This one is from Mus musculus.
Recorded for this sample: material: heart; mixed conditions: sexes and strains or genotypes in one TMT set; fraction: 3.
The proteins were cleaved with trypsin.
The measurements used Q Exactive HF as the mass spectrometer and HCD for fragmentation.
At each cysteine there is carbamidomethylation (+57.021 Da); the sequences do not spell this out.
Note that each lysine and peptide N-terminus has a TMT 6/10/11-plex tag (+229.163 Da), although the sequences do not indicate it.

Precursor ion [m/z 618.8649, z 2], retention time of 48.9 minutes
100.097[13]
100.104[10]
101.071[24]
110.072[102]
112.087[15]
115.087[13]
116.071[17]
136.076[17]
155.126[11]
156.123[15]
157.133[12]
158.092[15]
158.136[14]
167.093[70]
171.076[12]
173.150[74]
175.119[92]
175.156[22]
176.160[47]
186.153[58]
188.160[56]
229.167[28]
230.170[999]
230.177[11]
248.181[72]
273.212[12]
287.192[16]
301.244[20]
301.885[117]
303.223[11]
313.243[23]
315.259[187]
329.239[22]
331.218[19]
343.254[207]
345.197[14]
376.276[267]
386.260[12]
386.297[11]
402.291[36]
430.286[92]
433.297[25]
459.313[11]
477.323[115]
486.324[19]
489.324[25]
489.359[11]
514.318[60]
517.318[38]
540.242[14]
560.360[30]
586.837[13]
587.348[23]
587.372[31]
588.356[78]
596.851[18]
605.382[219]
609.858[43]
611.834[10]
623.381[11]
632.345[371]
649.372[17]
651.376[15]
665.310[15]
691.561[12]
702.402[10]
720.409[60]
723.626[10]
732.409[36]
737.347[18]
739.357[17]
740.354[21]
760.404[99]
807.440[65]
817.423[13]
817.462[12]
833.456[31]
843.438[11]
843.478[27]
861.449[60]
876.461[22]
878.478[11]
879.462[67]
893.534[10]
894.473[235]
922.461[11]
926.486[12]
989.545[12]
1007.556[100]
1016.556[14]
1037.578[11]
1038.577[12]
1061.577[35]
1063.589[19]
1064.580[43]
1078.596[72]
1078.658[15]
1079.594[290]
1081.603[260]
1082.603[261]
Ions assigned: 376.276 y1 +K | 477.323 y2 +T | 605.382 y3 +Q | 720.409 y4 +D | 807.440 y5 +S | 894.473 y6 +S | 343.254 b1 +L | 430.286 b2 +S | 517.318 b3 +S | 632.345 b4 +D | 760.404 b5 +Q | 861.449 b6 +T | 459.313 y2-H2O | 587.372 y3-H2O | 588.356 y3-NH3 | 702.402 y4-H2O | 876.461 y6-H2O | 843.438 b6-H2O | 315.259 a1 | 402.291 a2 | 489.324 a3 | 732.409 a5 | 833.456 a6 | 609.858 prec-H2O^2 | 101.071 imm Q | 230.170 tag ion
Candidates:
1) LSSDQTK (confidence 99%)
Modified residues: only the fixed ones
Molecular formula: C47[13C]8H95N11[15N]2O18
Calculated mass: 1235.7127 Da
Error: +2.0 ppm